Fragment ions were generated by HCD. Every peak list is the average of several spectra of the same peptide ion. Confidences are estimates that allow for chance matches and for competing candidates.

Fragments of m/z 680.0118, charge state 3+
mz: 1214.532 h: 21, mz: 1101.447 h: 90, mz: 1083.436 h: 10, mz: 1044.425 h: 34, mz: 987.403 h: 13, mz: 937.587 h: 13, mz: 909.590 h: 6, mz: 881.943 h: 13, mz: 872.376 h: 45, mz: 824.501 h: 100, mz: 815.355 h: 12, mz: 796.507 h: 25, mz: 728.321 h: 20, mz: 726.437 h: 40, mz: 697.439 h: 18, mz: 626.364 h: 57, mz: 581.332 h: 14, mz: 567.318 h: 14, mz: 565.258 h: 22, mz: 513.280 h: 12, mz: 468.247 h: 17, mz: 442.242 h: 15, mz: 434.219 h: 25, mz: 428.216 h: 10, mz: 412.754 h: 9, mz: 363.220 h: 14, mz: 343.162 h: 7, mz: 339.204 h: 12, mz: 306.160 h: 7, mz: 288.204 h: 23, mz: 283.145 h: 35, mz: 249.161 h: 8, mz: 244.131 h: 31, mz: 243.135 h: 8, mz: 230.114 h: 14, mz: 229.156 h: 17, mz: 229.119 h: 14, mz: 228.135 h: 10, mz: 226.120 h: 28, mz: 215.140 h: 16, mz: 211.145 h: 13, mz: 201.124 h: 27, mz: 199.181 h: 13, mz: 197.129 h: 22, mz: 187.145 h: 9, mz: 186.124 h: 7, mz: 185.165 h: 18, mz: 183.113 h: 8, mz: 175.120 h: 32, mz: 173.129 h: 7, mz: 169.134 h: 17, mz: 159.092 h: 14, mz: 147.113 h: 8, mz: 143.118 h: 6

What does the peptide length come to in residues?
20 residues in total.

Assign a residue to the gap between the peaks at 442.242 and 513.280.
With a residue mass of 71.037, alanine (A) matches the gap of 71.038.

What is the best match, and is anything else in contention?
RGIDALVVIGGDGSYMGAMR, 99%

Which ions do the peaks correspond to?
y_1: 175.120
internal ID-CO: 201.124
internal IGG: 228.135
internal ID: 229.119
y_2: 306.160
internal IGGD: 343.162
b_7 2+: 363.220
b_8 2+: 412.754
y_4: 434.219
b_4: 442.242
b_5: 513.280
y_5: 565.258
b_6: 626.364
y_6: 728.321
a_8: 796.507
y_7: 815.355
b_8: 824.501
y_8: 872.376
a_9: 909.590
b_9: 937.587
y_9: 987.403
y_10: 1044.425
y_11-H2O: 1083.436
y_11: 1101.447
y_12: 1214.532

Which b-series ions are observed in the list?
b4, b5, b6, b7, b8 and b9.

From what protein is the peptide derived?
ATP-dependent 6-phosphofructokinase isozyme 1 (pfkA, P0A796), residues 93 to 112.

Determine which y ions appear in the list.
y1, y2, y4, y5, y6, y7, y8, y9, y10, y11 and y12.

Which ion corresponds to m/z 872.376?
m/z 872.376 is assigned as y_8, that is, the last 8 residues (GSYMGAMR), charge 1+.